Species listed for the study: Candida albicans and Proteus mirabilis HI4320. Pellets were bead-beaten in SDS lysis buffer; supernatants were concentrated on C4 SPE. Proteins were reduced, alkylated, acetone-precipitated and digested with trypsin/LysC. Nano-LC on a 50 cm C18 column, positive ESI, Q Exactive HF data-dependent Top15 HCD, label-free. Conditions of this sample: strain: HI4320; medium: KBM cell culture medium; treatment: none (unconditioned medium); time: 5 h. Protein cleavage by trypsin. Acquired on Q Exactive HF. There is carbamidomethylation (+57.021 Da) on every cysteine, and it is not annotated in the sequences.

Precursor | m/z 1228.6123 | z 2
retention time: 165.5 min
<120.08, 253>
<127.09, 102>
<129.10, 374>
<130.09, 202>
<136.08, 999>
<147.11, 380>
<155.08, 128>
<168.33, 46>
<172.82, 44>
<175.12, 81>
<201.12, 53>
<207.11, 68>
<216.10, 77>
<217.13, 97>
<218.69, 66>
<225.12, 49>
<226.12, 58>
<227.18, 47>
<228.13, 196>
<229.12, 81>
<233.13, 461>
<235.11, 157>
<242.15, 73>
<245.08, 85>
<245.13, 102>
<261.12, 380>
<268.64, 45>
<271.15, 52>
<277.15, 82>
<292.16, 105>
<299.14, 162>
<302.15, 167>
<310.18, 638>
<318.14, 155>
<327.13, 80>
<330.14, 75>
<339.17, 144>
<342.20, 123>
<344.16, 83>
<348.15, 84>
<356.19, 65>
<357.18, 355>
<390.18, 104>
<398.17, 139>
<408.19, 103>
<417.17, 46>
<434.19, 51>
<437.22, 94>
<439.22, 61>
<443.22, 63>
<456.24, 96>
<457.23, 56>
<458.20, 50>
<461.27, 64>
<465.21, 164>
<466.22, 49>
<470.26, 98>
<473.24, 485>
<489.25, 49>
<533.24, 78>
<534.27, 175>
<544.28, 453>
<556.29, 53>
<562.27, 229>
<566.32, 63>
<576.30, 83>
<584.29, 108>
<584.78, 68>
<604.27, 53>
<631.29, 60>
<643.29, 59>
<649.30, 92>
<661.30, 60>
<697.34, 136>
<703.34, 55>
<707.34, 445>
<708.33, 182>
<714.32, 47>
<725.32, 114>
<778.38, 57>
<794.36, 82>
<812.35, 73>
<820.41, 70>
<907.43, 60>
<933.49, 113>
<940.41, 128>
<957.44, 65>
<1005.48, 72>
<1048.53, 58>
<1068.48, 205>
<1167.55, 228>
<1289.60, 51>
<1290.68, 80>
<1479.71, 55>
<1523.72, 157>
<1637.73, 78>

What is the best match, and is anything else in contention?
YPFGPYSQQVQLDLIYAYYK (confident)

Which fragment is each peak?
120.08,F immonium
127.09,int. GP-CO
129.10,y1-H2O
130.09,y1-NH3
136.08,Y immonium
147.11,y1
155.08,int. GP
201.12,int. LD-CO
207.11,int. YA-CO
216.10,int. SQ
217.13,int. PF-CO
227.18,int. LI
228.13,int. QV
229.12,int. LD
233.13,a2
235.11,int. YA
242.15,int. QL
245.13,int. PF
261.12,b2
277.15,int. IY
292.16,y2-H2O
299.14,int. YY-CO
302.15,int. PFG
310.18,y2
318.14,int. GPY
327.13,int. YY
330.14,int. PYS-H2O
342.20,int. LDL
344.16,int. SQQ
348.15,int. PYS
356.19,int. QQV
357.18,int. QLD
390.18,b3-H2O
398.17,int. YAY
408.19,b3
437.22,a4
443.22,int. SQQV
456.24,int. VQLD
461.27,int. LIYA
465.21,b4
470.26,int. QLDL
473.24,y3
544.28,y4
562.27,b5
604.27,int. PYSQQ
697.34,a6
703.34,int. PYSQQV
707.34,y5
725.32,b6
794.36,b7-H2O
812.35,b7
820.41,y6
933.49,y7
940.41,b8
1048.53,y8
1068.48,b9
1167.55,b10
1523.72,b13

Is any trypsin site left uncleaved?
No, none.

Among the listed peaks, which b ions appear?
b2, b3, b4, b5, b6, b7, b8, b9, b10 and b13.

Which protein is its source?
Outer membrane protein assembly factor BamD (bamD, B4EUX3, Proteus mirabilis), residues 63 to 82.

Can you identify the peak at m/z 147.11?
The ion at m/z 147.11 is y1, corresponding to the last residue (K), charge 1+.